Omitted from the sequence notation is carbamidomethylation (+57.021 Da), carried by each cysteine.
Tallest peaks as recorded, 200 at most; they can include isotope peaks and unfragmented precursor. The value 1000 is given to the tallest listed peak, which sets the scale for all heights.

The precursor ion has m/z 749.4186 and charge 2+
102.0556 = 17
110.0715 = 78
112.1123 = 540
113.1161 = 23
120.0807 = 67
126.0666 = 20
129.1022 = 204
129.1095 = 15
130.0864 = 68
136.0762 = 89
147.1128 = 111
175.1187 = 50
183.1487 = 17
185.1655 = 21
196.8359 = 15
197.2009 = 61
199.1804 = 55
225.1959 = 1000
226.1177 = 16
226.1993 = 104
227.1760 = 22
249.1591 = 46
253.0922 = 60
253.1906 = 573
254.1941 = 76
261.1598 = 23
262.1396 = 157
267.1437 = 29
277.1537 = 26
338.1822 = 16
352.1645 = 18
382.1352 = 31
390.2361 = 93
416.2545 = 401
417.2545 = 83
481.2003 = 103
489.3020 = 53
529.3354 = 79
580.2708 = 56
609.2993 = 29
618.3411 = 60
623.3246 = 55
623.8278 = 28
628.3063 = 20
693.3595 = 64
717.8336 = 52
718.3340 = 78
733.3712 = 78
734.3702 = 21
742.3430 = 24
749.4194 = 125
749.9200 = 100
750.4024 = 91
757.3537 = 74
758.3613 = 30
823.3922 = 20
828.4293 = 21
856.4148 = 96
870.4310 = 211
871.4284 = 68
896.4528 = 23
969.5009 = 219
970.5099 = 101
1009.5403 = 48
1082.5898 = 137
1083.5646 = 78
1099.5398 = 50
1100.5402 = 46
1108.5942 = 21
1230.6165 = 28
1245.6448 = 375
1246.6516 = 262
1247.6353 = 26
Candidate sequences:
1. (+26.02)-IIYIVHDEVKDK (moderate)
Labelled peaks:
102.0556: imm(E)
110.0715: imm(H)
112.1123: a1
113.1161: a1 isotope
129.1022: y1-H2O
130.0864: y1-NH3
136.0762: imm(Y)
147.1128: y1
225.1959: a2
226.1993: a2 isotope
249.1591: int IY-CO
253.0922: int HD
253.1906: b2
254.1941: b2 isotope
262.1396: y2
277.1537: int IY
382.1352: int HDE
390.2361: y3
416.2545: b3
417.2545: b3 isotope
481.2003: int VHDE
489.3020: y4
529.3354: b4
618.3411: y5
623.3246: y10 2+
623.8278: y10 2+ isotope
733.3712: y6
734.3702: y6 isotope
749.4194: parent 2+
749.9200: parent 2+ isotope
870.4310: y7
871.4284: y7 isotope
969.5009: y8
970.5099: y8 isotope
1009.5403: b8
1082.5898: y9
1108.5942: b9
1245.6448: y10
1246.6516: y10 isotope

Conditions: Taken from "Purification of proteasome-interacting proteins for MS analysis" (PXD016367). The specimen is from Homo sapiens. Sample conditions: strain: HCT116; material: cells; genotype: PSMD6-EGFP-3xFLAG knock-in (homozygous); treatment: formaldehyde cross-linking 0.2%; extract: anti-FLAG pull-down, FLAG peptide elution. Protein cleavage by trypsin. Recorded with HCD fragmentation (instrument: Q Exactive).